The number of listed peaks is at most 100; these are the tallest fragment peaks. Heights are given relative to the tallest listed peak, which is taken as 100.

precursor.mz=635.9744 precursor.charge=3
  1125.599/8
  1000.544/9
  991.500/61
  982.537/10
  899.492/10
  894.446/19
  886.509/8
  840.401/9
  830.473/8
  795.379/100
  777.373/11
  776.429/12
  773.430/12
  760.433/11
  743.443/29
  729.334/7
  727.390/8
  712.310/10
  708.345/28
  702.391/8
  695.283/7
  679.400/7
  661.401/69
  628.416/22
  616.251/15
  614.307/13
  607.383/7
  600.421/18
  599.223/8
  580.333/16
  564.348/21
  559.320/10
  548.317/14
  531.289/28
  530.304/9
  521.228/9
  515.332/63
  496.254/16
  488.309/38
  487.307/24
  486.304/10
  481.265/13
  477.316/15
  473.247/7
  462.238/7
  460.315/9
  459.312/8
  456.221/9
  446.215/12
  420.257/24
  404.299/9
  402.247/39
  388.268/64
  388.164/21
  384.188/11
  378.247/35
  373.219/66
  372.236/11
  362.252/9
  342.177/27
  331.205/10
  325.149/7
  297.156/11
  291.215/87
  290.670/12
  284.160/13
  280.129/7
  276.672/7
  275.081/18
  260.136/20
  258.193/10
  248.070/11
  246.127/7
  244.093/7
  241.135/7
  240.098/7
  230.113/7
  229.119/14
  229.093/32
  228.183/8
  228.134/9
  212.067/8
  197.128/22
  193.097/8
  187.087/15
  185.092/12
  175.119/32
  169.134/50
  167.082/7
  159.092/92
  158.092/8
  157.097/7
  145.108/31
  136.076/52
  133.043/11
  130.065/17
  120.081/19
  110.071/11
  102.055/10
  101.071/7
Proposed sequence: NNINC(cam)LWPVSC(cam)QEK(itraq4) - secure, 99%
PTMs: carbamidomethylation on C5, carbamidomethylation on C11 and an iTRAQ 4-plex tag on K14 | Chemical formula: C78[13C]3H128N23[15N]O25S2 | Calculated monoisotopic mass: 1904.8995 Da | Backbone bonds with an ion: 12 of 13 | From protein: Lymphocyte antigen 6E (Ly6e, Q64253) | Taxon: Mus musculus | Residues the ladder does not order: none
Peak annotations: 795.379 is y5 | 159.092 is imm. W | 291.215 is y1 | 991.500 is y7 | 402.247 is y2-H2O | 229.093 is b2 | 145.108 is tag ion | 531.289 is y3-NH3 | 708.345 is y4 | 342.177 is b3 | 420.257 is y2 | 388.164 is INC(cam) internal | 894.446 is y6 | 496.254 is y7++ | 616.251 is b5 | 548.317 is y3 | 284.160 is PVS internal | 777.373 is y5-H2O | 133.043 is imm. C(cam) | 102.055 is imm. E | 712.310 is b6-NH3 | 456.221 is b4 | 530.304 is y3-H2O | 599.223 is b5-NH3 | 212.067 is b2-NH3 | 325.149 is b3-NH3 | 729.334 is b6 | 101.071 is imm. Q

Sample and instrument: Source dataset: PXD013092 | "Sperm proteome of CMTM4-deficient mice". Derived from Mus musculus. Sample details: material: sperm; itraq mix: Cmtm4 knockout and wild type. enzyme=trypsin. The data come from Q Exactive.